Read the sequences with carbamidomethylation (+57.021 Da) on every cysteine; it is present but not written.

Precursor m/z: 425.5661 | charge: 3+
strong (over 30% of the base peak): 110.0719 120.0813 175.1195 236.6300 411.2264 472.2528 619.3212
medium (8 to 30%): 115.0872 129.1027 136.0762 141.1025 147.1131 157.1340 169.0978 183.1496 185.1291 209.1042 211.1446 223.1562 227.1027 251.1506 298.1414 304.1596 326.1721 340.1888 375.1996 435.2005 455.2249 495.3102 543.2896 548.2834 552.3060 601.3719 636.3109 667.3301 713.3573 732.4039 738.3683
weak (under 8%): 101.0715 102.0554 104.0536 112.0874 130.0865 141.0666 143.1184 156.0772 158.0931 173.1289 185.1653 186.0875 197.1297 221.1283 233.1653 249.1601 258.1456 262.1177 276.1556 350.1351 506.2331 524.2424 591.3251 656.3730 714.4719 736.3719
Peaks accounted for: y(1) +R (175.12), y(2) +E (304.16), y(3) +A (375.20), y(4) +P (472.25), y(4)^2+ (236.63), y(5) +A (543.29), y(6) +L (656.37), b(2) +AH (209.10), b(4) +PE (435.20), b(5) +L (548.28), b(6) +A (619.32), b(7) +L (732.40), y(1)-17 (158.09), y(4)-17 (455.22), a(6) (591.33), int. AP-28 (141.10), int. LA-28 (157.13), int. AP (169.10), int. LA (185.13), int. PE (227.10), int. PAE (298.14), int. PEL (340.19), int. PELA (411.23), immonium E (102.06), immonium H (110.07), immonium R-17 (112.09)
Possible sequences:
  AHPELALAPAER | almost certain
PTMs: none
Chemical formula: C56H91N17O17
Bond coverage: 9 of 11
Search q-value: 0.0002
Protein's organism: Streptomyces rimosus
Observed mass: 1273.676 Da

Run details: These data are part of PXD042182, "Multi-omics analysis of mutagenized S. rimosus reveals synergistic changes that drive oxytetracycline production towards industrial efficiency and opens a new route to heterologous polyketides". The sample was sourced from Streptomyces rimosus subsp. rimosus. Conditions of this sample: material: cells. Proteins were cut into peptides with trypsin. Instrument | Q Exactive HF. Fragments with a clear isotope pattern were recalculated as singly charged ions.